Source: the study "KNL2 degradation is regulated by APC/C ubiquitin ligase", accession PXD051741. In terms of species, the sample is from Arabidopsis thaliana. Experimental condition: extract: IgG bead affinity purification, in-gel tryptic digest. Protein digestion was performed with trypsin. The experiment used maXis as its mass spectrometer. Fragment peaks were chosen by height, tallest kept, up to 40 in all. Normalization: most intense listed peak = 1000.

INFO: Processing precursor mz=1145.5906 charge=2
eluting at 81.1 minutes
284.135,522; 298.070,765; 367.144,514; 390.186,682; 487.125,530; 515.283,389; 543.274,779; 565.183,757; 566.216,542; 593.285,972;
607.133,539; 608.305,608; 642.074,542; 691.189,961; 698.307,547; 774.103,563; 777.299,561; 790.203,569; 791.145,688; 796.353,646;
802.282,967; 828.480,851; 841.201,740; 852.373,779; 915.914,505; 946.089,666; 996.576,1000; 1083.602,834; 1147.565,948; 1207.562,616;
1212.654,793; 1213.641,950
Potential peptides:
1. AFEIFDELIESPAPLLGDSVK - more likely than not, 80%
2. other - less likely, 20%
Precursor neutral mass: 2289.167 Da
Labelled peaks:
608.305  b5
828.480  y8
852.373  b7
996.576  y10
1083.602  y11
1212.654  y12